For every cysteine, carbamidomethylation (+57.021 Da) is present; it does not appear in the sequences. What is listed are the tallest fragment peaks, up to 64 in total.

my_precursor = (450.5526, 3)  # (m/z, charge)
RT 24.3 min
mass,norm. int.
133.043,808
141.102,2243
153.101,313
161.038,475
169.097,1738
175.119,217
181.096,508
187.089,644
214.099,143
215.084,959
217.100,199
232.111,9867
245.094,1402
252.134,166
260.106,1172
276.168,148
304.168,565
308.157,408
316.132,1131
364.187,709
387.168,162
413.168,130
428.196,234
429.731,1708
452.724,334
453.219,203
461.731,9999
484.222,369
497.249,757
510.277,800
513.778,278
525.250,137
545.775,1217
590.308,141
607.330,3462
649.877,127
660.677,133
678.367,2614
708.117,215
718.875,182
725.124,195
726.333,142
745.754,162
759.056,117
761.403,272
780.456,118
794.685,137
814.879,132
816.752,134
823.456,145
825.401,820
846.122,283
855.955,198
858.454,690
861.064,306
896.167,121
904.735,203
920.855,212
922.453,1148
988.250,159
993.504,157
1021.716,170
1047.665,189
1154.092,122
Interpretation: CVPAPM(ox)APPHTR
Probability correct: 0.99
Theoretical neutral mass: 1348.6380 Da | Share of listed intensity explained: 85% | Protein: Mucin-5B (MUC5B, Q9HC84) | Protein's organism: Homo sapiens | Measured neutral mass: 1348.636 Da
Peaks accounted for: y1 (175.119) | y2 (276.168) | y4 (510.277) | y5 (607.330) | y5++ (304.168) | y6 (678.367) | y7 (825.401) | y8 (922.453) | y8++ (461.731) | y9++ (497.249) | y10++ (545.775) | y10+++ (364.187) | b2 (260.106) | b4 (428.196) | b5 (525.250) | y5-NH3 (590.308) | y7-CH4SO (761.403) | y8-CH4SO (858.454) | y8-CH4SO++ (429.731) | y8-H2O++ (452.724) | y8-NH3++ (453.219) | y10-CH4SO++ (513.778) | a1 (133.043) | a2 (232.111) | internal PA-CO (141.102) | internal PA (169.097) | internal PM(ox)-CO (217.100) | internal PM(ox) (245.094) | internal APM(ox) (316.132) | internal APM(ox)A (387.168) | internal PAPM(ox)A (484.222)

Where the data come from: Sample from Homo sapiens. MS2 fragmentation method: HCD.